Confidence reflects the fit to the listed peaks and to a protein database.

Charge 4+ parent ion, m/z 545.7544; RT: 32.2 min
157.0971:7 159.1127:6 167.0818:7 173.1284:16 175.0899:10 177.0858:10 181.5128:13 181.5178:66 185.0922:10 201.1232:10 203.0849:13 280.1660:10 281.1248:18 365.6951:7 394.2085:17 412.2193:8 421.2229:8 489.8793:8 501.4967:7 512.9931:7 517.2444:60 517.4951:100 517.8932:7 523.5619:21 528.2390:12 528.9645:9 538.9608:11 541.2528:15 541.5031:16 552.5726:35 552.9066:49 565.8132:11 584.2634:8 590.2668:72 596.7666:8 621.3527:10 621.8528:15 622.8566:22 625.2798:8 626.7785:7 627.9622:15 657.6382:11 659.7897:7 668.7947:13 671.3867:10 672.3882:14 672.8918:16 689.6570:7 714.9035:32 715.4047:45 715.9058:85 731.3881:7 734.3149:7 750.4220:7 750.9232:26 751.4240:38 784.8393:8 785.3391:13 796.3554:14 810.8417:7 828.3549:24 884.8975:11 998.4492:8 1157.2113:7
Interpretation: GGPSILSTMSGHGPGGGGHDVM(ox)R
Estimated confidence: 0.99
Lower-ranked matches: n/a
PTMs: oxidation on M22 | Elemental formula: C88H142N30O31S2 | Theoretical neutral mass: 2178.9899 Da | Bonds covered: 12 of 22 | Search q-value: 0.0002 | Residues whose order the peaks leave open: P3-S4, P14-D20, V21-R23
Assignments: {"421.2229": "y3 +VM(ox)R", "998.4492": "y10", "528.2390": "y11²⁺ +G", "596.7666": "y12²⁺ +H", "625.2798": "y13²⁺ +G", "668.7947": "y14²⁺ +S", "734.3149": "y15²⁺ +M", "489.8793": "y15³⁺", "784.8393": "y16²⁺ +T", "523.5619": "y16³⁺", "828.3549": "y17²⁺ +S", "552.5726": "y17³⁺", "884.8975": "y18²⁺ +L", "590.2668": "y18³⁺", "627.9622": "y19³⁺ +I", "517.2444": "y21⁴⁺ +PS", "412.2193": "b5", "659.7897": "y14-H2O²⁺", "796.3554": "y17-CH4SO²⁺", "281.1248": "b4-H2O", "394.2085": "b5-H2O", "541.2528": "precursor-H2O⁴⁺", "541.5031": "precursor-NH3⁴⁺", "517.4951": "y21⁴⁺ 13C", "552.9066": "y17³⁺ 13C", "785.3391": "y16²⁺ 13C"}

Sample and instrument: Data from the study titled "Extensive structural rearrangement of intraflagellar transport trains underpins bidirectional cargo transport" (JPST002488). Sample species: Chlamydomonas reinhardtii. The sample: strain: CC-4422 (dhc1b-3, mt+); genotype: dhc1b-3 temperature-sensitive dynein-2 heavy chain mutant; material: cilia; treatment: 34 °C for 10 hours, in situ DSSO cross-linking; medium: Tris-acetate-phosphate (TAP); extract: DSSO cross-linked peptides, size exclusion chromatography fraction; fraction: SEC C4. Enzymatic digestion was performed using trypsin. The instrument in this experiment was Orbitrap Eclipse.